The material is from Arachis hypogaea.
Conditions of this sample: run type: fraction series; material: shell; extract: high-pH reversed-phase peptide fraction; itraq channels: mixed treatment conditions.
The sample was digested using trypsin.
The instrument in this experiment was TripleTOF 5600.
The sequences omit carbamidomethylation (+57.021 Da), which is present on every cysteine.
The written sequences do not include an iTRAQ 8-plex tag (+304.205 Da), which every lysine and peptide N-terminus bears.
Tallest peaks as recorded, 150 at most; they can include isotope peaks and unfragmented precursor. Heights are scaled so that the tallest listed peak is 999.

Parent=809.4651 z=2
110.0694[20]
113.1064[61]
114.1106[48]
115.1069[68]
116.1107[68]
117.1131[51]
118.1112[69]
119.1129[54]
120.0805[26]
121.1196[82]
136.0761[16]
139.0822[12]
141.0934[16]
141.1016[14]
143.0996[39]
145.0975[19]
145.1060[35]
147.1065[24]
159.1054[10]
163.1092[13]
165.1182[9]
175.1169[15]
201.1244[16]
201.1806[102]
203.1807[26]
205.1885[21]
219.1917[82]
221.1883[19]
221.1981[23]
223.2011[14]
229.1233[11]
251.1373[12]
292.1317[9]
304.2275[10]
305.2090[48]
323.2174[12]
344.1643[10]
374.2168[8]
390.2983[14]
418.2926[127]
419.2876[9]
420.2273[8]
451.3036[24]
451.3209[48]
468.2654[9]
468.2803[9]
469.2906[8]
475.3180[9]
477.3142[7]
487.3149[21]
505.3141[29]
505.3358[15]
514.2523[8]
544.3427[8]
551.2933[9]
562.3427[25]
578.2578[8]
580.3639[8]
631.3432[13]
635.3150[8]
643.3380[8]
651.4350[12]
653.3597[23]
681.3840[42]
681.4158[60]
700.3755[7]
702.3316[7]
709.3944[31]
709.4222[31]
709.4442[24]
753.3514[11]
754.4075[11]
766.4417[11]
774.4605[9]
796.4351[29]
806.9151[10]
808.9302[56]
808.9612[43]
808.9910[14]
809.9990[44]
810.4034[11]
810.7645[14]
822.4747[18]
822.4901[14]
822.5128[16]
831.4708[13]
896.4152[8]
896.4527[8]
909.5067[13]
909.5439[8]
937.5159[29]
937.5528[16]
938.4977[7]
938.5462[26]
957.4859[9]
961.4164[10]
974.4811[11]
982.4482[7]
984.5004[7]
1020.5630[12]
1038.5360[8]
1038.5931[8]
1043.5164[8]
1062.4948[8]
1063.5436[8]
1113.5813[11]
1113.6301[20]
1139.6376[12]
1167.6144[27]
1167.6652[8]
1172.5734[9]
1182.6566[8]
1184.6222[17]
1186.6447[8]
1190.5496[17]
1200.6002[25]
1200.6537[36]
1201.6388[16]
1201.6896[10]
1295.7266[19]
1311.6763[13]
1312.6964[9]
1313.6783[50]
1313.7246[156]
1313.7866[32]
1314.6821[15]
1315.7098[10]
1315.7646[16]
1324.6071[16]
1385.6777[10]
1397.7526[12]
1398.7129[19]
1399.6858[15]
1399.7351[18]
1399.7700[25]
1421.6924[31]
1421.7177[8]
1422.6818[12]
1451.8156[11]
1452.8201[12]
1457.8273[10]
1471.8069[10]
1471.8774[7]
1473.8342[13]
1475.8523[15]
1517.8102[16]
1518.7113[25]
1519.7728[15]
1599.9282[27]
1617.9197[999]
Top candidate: LSGFIDTEK
P(correct): 0.99
Mods: only the fixed ones; Elemental formula: C59[13C]14H120N16[15N]2O22; Matched intensity: 25%; Bonds covered: 8 of 8
Fragment annotation:
  418.29 b1
  121.12 tag reporter
  118.11 tag reporter
  115.11 tag reporter
  116.11 tag reporter
  113.11 tag reporter
  681.42 y3
  119.11 tag reporter
  117.11 tag reporter
  451.32 y1
  114.11 tag reporter
  1200.65 y8
  709.42 b4
  937.52 b6
  796.44 y4
  1167.61 b8
  562.34 b3
  487.31 b2-H2O
  1113.63 y7
  822.51 b5
  505.34 b2
  390.30 a1
  909.51 y5
  1139.64 a8
  1020.56 b7-H2O
  909.54 a6
  1038.59 b7
  580.36 y2
  544.34 b3-H2O
  1182.66 y8-H2O
Likely also present: YYQAGSSEMFGSTPPPQDETTPFHPR/4 at m/z 808.63, with b2 631.34, y5 653.36, y6 754.41, y8 984.50, y12 1421.69